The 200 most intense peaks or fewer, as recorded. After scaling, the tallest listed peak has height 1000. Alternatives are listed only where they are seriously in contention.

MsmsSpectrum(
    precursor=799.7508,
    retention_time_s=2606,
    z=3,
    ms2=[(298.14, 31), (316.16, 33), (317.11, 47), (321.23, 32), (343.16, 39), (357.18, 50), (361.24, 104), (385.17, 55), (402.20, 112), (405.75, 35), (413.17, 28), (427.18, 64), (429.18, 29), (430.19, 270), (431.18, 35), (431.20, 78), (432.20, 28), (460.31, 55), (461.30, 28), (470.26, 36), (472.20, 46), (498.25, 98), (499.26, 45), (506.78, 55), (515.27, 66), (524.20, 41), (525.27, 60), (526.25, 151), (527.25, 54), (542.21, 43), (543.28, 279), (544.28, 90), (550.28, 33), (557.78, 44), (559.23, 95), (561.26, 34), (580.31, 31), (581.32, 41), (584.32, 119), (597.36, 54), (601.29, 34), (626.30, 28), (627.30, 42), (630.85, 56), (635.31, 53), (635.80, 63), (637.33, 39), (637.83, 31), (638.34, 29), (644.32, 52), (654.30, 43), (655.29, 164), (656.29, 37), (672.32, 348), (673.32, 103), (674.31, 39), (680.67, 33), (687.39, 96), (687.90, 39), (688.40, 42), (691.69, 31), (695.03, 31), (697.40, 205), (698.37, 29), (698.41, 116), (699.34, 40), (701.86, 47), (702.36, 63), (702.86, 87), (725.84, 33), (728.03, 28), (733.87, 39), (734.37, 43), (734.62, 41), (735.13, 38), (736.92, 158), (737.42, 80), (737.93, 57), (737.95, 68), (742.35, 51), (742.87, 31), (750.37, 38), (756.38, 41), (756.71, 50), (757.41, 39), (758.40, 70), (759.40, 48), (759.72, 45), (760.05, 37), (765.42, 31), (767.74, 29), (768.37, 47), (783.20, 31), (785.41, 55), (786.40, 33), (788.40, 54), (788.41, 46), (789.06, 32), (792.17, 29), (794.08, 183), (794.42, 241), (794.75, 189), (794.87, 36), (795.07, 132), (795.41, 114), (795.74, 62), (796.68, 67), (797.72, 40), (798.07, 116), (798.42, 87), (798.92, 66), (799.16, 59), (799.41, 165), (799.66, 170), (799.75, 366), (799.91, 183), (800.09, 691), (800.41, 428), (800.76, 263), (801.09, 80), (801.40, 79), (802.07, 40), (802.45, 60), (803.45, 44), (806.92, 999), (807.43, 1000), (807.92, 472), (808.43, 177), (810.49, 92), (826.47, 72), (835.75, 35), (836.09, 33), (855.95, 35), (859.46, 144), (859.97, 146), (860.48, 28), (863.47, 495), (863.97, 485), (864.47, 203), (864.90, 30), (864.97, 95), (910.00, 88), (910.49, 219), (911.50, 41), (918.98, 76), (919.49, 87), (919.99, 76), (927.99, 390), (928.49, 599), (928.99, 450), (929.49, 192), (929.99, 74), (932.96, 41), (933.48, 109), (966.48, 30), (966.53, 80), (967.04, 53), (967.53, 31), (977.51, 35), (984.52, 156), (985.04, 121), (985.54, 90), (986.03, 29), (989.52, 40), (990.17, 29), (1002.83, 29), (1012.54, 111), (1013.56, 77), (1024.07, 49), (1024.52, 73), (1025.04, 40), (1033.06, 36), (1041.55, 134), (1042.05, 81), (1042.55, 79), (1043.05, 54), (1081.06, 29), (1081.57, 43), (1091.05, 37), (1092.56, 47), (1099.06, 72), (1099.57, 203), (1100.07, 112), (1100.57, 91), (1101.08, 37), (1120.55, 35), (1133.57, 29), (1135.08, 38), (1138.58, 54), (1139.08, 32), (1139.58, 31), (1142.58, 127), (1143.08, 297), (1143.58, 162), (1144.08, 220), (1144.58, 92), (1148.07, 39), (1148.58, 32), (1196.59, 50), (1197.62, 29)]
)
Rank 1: ISDNLELPIENFWQTHVTLK - secure, 99%
Molecular formula: C110H169N27O33
Error: -2.9 ppm
Intensity explained: 63%
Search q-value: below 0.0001
Order not shown by the fragments: Q14-T15, T18-K20
Peak assignments:
807.43 → y13++ isotope
806.92 → y13++
800.09 → precursor+++ isotope
928.49 → y15++ isotope
863.47 → y14++
863.97 → y14++ isotope
807.92 → y13++ 2nd isotope
928.99 → y15++ 2nd isotope
800.41 → precursor+++ 2nd isotope
927.99 → y15++
799.75 → precursor+++
672.32 → b6
1143.08 → y19++ isotope
543.28 → b5
430.19 → b4
800.76 → precursor+++ 3rd isotope
794.42 → precursor-NH3+++ isotope
1144.08 → y19++ 3rd isotope
864.47 → y14++ 2nd isotope
929.49 → y15++ 3rd isotope
794.75 → precursor-NH3+++ 2nd isotope
794.08 → precursor-NH3+++
808.43 → y13++ 3rd isotope
655.29 → b6-NH3
1143.58 → y19++ 2nd isotope
984.52 → y16++
526.25 → b5-NH3
1041.55 → y17++
795.07 → precursor-NH3+++ 3rd isotope
1142.58 → y19++
402.20 → a4
1012.54 → y8
361.24 → y3
673.32 → b6 isotope
864.97 → y14++ 3rd isotope
544.28 → b5 isotope
702.86 → y11++ 2nd isotope
919.49 → y15-H2O++ isotope
1042.05 → y17++ isotope
1042.55 → y17++ 2nd isotope
431.20 → b4 isotope
918.98 → y15-H2O++
919.99 → y15-H2O++ 2nd isotope
826.47 → y7
1099.06 → y18++
758.40 → y12++
702.36 → y11++ isotope
525.27 → b5-H2O
460.31 → y4
506.78 → y8++
785.41 → b7
1043.05 → y17++ 3rd isotope
597.36 → y5
644.32 → a6
357.18 → internal NLE
317.11 → internal SDN
701.86 → y11++
768.37 → b7-NH3
472.20 → internal DNLE
654.30 → b6-H2O
343.16 → internal DNL
637.33 → y10++
757.41 → a7
656.29 → b6-NH3 isotope
1033.06 → y17-NH3++
470.26 → internal NLEL
977.51 → b9-H2O
601.29 → internal PIENF
580.31 → y9++
637.83 → y10++ isotope
298.14 → b3-H2O
638.34 → y10++ 2nd isotope
1133.57 → y19-H2O++
413.17 → b4-NH3
432.20 → b4 2nd isotope

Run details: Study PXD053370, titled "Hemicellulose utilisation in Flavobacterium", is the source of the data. Derived from Flavobacterium sp. F52. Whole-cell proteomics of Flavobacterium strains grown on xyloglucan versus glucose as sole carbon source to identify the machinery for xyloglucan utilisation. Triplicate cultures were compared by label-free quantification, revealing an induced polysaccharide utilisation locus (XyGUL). Experimental condition: strain: DSM2064 (UW101); material: whole cells; medium: minimal A medium with glucose. Enzyme used for proteolysis: trypsin. Acquired on Orbitrap Fusion.